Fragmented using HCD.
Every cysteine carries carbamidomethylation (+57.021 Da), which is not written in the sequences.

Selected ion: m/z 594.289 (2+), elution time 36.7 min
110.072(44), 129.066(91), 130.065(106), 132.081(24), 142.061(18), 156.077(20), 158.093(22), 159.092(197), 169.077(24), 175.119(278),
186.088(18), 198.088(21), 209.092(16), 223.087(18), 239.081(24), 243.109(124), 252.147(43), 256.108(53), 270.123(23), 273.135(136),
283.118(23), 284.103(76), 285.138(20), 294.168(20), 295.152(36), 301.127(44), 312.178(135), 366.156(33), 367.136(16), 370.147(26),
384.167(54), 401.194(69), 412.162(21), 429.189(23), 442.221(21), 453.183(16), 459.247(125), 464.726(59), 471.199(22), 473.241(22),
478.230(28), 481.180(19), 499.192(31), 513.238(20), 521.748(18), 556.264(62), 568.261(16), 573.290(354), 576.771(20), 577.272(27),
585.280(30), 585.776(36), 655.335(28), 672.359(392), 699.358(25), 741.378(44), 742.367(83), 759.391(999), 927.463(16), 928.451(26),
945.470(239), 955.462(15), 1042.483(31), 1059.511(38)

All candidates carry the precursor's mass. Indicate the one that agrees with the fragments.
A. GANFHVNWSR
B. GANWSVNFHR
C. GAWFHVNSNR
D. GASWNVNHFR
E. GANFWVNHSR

It's B: GANWSVNFHR. Ion types: b and y; matched: 6 for A, 12 for B, 4 for C, 6 for D and 6 for E.

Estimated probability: 99%
Explained peaks: immonium H at 110.07; b2 at 129.07; y1-NH3 at 158.09; immonium W at 159.09; y1 at 175.12; AN internal at 186.09; b3 at 243.11; NW-CO internal at 273.14; y2-H2O at 294.17; y2-NH3 at 295.15; NW internal at 301.13; y2 at 312.18; a4 at 401.19; b4-NH3 at 412.16; b4 at 429.19; y3-NH3 at 442.22; y3 at 459.25; y7-NH3++ at 464.73; y7++ at 473.24; b5-NH3 at 499.19; y8-NH3++ at 521.75; y4-NH3 at 556.26; y4 at 573.29; parent-H2O++ at 585.28; parent-NH3++ at 585.78; y5-NH3 at 655.34; y5 at 672.36; y6-H2O at 741.38; y6-NH3 at 742.37; y6 at 759.39; y7-H2O at 927.46; y7-NH3 at 928.45; y7 at 945.47; y8-NH3 at 1042.48; y8 at 1059.51